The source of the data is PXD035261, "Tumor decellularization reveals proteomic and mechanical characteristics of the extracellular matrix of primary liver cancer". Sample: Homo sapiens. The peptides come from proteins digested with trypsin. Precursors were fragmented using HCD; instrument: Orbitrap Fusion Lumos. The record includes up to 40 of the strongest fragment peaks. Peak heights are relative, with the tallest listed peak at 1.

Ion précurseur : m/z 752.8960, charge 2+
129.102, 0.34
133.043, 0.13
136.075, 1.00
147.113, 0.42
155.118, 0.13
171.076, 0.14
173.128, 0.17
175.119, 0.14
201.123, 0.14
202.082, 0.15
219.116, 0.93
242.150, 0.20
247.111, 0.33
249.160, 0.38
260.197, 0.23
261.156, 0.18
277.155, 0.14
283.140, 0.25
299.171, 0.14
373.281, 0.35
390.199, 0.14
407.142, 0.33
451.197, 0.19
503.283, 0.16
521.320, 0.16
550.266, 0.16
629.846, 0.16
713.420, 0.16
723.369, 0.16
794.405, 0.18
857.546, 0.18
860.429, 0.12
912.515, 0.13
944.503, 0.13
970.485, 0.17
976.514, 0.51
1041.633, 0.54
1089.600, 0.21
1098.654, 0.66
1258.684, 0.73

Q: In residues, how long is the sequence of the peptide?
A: The peptide is 14 residues long.

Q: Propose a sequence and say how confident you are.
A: M(ox)VC(cam)GPSGSQLVLLK, 0.99

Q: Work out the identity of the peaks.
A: 129.10 -> y1-18, 133.04 -> C(cam) immonium, 147.11 -> y1, 219.12 -> a2, 242.15 -> internal-QL, 247.11 -> b2, 260.20 -> y2, 373.28 -> y3, 407.14 -> b3, 521.32 -> y10^2+, 629.85 -> y12^2+, 857.55 -> y8, 1041.63 -> y10, 1098.65 -> y11, 1258.68 -> y12

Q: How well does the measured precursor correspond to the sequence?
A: The calculated value is m/z 752.8967, and the resulting error is -1.0 ppm.

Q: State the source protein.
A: Hepatocyte growth factor-like protein (MST1, P26927), residues 560 to 573.

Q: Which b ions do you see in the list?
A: b2 and b3.

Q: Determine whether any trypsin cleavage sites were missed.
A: No, none.